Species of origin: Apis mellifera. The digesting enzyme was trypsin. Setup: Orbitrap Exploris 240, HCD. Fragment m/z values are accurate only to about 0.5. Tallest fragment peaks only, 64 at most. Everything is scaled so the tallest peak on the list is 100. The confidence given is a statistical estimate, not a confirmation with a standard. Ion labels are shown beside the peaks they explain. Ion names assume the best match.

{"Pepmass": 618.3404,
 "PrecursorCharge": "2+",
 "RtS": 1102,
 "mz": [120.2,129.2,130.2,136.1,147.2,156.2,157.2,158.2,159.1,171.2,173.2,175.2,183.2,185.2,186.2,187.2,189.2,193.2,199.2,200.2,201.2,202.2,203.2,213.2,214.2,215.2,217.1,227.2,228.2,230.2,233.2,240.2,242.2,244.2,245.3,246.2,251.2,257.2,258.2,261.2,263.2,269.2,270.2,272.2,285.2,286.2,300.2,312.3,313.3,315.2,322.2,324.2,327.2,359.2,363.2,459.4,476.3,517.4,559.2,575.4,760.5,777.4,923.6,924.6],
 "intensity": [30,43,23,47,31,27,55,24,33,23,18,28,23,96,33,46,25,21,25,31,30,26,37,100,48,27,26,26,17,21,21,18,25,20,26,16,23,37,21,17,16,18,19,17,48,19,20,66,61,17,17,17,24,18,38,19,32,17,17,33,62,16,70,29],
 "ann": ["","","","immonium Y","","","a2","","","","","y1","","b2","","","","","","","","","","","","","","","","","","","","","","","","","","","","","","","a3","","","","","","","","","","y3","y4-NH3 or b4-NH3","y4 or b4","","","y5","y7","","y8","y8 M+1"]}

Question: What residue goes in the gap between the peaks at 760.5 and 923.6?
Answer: Gap: 163.1 | Match: tyrosine (Y) | Residue mass: 163.1

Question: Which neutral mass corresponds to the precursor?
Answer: Taking the proton mass 1.00728 off the m/z and then multiplying by 2 gives 1234.666 Da.

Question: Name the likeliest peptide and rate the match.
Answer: {"LAQYGQVISTR": "almost certain, 99%"}

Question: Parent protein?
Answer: Protein alan shepard (LOC409893, A0A7M7IF57), residues 349 to 359.